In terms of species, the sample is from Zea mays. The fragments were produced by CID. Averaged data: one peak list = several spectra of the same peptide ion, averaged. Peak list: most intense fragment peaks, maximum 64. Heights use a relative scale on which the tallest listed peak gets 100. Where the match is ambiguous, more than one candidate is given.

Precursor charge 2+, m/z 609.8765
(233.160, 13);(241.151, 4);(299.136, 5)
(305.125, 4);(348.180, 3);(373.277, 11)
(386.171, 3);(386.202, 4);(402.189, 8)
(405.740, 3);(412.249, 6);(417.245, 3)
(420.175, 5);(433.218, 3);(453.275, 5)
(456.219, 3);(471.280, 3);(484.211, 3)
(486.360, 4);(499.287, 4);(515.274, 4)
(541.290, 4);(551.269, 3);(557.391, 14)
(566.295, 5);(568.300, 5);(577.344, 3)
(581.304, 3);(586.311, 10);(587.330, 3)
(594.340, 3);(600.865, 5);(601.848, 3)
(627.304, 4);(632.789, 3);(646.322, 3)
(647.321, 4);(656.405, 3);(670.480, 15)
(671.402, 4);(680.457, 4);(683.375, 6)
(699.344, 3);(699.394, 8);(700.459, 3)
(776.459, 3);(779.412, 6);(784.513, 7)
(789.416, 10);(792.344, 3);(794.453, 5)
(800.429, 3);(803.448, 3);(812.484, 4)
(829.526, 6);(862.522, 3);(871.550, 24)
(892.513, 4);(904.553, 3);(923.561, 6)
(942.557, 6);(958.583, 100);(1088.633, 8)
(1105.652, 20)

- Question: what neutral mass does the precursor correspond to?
  Taking the proton mass 1.00728 off the m/z and then multiplying by 2 gives 1217.738 Da.

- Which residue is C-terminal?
  K, lysine.

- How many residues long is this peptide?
  Residue count: 11.

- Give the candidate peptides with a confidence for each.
  LFSSNLAILLK - 99%

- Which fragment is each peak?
  y3 at 373.277, y4 at 486.360, y5 at 557.391, y6 at 670.480, y7 at 784.513, y8 at 871.550, y9 at 958.583, y10 at 1105.652, y9-NH3++ at 471.280, y10-NH3 at 1088.633, a2 at 233.160, parent-H2O++ at 600.865, internal SNLA at 386.202, internal SSNL at 402.189, internal NLAI at 412.249

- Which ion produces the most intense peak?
  Identity of m/z 958.583: y9 - the last 9 residues (SSNLAILLK), charge 1+.

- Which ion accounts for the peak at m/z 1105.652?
  The annotation at m/z 1105.652 is y10, which stands for the last 10 residues (FSSNLAILLK), charge 1+.